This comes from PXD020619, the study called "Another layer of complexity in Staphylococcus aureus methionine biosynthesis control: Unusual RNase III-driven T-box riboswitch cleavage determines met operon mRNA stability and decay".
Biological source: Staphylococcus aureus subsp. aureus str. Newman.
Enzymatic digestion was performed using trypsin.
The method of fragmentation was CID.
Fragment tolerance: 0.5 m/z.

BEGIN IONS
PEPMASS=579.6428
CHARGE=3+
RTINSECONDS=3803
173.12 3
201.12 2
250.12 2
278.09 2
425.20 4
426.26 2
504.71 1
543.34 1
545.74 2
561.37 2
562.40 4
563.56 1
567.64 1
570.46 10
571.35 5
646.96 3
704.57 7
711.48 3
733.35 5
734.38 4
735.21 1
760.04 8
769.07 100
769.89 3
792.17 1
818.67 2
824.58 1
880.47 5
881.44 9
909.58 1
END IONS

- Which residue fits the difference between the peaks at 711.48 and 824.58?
  The separation is 113.10, consistent with leucine or isoleucine (L/I) at residue mass 113.08.

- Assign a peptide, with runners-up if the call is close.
  TVEDNR(+10)TSLTDQVLK(+8) 0.99

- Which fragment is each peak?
  173.12 (a2) | 201.12 (b2) | 250.12 (y2-H2O) | 646.96 (y11++) | 704.57 (y12++) | 711.48 (y6) | 760.04 (y13-H2O++) | 769.07 (y13++) | 818.67 (y14++) | 824.58 (y7)

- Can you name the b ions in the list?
  b2.

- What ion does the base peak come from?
  The annotation at m/z 769.07 is y13++, which stands for the last 13 residues (EDNRTSLTDQVLK), charge 2+.

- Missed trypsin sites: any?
  None present.

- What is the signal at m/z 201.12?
  The identity of the m/z 201.12 peak is b2: the first 2 residues (TV), charge 1+.